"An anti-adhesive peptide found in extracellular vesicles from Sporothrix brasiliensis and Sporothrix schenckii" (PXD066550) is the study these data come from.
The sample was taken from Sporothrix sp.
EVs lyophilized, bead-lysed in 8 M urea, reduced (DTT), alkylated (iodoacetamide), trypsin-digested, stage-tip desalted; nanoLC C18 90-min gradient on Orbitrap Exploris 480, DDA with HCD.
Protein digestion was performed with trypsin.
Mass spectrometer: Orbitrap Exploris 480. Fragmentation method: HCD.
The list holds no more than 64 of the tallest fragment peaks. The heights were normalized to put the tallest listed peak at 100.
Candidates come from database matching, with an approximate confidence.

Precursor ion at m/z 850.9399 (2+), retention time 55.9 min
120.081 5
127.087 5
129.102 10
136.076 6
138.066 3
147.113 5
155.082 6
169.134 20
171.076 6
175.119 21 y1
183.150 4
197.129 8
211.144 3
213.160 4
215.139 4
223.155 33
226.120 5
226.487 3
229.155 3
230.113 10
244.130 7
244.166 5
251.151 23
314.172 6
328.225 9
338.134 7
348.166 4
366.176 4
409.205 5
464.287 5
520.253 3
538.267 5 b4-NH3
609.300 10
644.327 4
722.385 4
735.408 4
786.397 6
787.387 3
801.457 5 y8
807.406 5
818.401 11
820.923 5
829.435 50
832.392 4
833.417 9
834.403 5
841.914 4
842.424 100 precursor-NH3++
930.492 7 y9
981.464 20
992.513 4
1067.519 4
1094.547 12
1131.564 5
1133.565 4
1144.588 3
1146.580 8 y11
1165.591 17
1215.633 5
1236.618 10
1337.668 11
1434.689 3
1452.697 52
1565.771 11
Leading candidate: [Carbamyl]-RQNLSEESLAANVAR
Conf.: tentative
Could also be: -
Neutral mass: 1699.865 Da